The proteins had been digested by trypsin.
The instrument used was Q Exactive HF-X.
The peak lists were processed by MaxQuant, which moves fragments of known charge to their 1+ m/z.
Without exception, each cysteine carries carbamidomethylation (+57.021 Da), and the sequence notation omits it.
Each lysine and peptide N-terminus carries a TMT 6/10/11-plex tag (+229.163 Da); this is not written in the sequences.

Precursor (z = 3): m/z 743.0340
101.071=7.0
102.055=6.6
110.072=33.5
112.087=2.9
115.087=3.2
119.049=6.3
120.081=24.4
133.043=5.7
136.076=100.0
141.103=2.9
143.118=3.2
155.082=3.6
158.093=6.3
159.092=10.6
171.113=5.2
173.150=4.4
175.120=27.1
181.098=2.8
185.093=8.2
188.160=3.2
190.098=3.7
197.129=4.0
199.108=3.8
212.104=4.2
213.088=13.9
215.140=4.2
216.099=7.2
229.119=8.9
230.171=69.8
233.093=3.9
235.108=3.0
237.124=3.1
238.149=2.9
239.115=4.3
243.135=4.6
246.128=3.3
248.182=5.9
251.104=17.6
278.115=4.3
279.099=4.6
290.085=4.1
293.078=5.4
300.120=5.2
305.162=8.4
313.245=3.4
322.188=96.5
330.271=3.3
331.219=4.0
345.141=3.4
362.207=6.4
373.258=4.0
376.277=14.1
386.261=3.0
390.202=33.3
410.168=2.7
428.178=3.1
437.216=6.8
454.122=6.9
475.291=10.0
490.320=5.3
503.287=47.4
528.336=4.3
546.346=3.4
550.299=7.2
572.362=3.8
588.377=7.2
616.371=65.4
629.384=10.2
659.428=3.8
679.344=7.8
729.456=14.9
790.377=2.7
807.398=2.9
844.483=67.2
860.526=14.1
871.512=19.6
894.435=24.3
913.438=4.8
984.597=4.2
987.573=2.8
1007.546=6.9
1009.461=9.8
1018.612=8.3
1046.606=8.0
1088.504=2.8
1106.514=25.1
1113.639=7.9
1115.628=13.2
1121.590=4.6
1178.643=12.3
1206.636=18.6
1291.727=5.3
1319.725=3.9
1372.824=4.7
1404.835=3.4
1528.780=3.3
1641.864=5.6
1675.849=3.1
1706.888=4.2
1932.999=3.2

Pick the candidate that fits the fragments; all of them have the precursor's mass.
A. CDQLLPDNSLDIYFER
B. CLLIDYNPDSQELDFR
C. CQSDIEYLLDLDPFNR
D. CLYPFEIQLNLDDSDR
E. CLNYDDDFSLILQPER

B

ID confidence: high
Explained peaks:
* 136.076 = immonium Y
* 322.188 = y2
* 230.171 = cleaved tag
* 844.483 = b5
* 616.371 = b3
* 503.287 = b2
* 390.202 = b1
* 175.120 = y1
* 1106.514 = y9
* 120.081 = immonium F
* 894.435 = y7
* 251.104 = int(DY-CO)
* 729.456 = b4
* 213.088 = int(PD)
* 475.291 = a2
* 1009.461 = y8
* 229.119 = int(ID)
* 305.162 = y2-NH3
* 185.093 = int(PD-CO)
* 679.344 = y5
* 216.099 = int(SQ)
* 550.299 = y4
* 588.377 = a3
* 101.071 = immonium Q
* 1007.546 = b6
* 437.216 = y3
* 102.055 = immonium E
* 362.207 = a1
* 158.093 = y1-NH3
* 133.043 = immonium C(cam)
* 300.120 = int(PDS)
* 243.135 = int(EL)
* 279.099 = int(DY)
* 1121.590 = b7
* 278.115 = int(YN)
* 212.104 = int(NP)
* 215.140 = int(EL-CO)
* 345.141 = int(SQE)
* 428.178 = int(PDSQ)
* 112.087 = immonium R-NH3
* 807.398 = y6
* 1088.504 = y9-H2O
* 790.377 = y6-NH3